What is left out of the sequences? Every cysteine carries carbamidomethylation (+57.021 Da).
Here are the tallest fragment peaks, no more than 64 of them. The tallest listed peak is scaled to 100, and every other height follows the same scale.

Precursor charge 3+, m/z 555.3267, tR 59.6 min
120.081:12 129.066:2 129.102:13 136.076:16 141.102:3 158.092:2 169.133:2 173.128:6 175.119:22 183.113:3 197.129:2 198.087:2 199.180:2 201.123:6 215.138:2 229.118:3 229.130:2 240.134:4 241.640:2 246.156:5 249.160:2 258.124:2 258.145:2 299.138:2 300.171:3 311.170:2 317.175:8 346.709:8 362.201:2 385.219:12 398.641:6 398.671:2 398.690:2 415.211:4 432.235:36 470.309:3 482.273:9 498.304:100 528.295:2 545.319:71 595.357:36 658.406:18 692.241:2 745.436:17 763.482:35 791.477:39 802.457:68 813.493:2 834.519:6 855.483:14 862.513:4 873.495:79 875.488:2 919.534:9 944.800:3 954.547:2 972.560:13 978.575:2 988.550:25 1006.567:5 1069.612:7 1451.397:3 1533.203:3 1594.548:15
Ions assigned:
| m/z | ion |
|---|---|
| 175.12 | y1 +R |
| 246.16 | y2 +A |
| 432.24 | y3 +W |
| 545.32 | y4 +I |
| 658.41 | y5 +I |
| 745.44 | y6 +S |
| 802.46 | y7 +G |
| 873.50 | y8 +A |
| 972.56 | y9 +V |
| 1069.61 | y10 +P |
| 385.22 | b3 +LRD |
| 498.30 | b4 +L |
| 595.36 | b5 +P |
| 346.71 | b6^2+ +P |
| 791.48 | b7 +V |
| 862.51 | b8 +A |
| 919.53 | b9 +G |
| 1006.57 | b10 +S |
| 158.09 | y1-17 |
| 229.13 | y2-17 |
| 415.21 | y3-17 |
| 528.30 | y4-17 |
| 855.48 | y8-18 |
| 954.55 | y9-18 |
| 988.55 | b10-18 |
| 470.31 | a4 |
| 763.48 | a7 |
| 834.52 | a8 |
| 978.58 | a10 |
| 129.07 | AG internal |
| 169.13 | PV-28 internal |
| 173.13 | SI-28 internal |
| 183.11 | SI-18 internal |
| 197.13 | PV internal |
| 201.12 | SI internal |
| 229.12 | DL internal |
| 240.13 | GSI-18 internal |
| 258.12 | WA internal |
| 258.15 | GSI internal |
| 300.17 | IW internal |
| 482.27 | RDLP internal |
Proposed peptide: LRDLPPVAGSIIWAR
How sure: 99%
Error: +0.8 ppm; Share of listed intensity explained: 87%; Measured neutral mass: 1662.958 Da; Stretches of unproven order: L1-D3

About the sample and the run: The sample comes from Schistosoma mansoni. Recorded for this sample: material: esophageal fragment; time: adult, 45 days after mouse infection. Digestion: trypsin.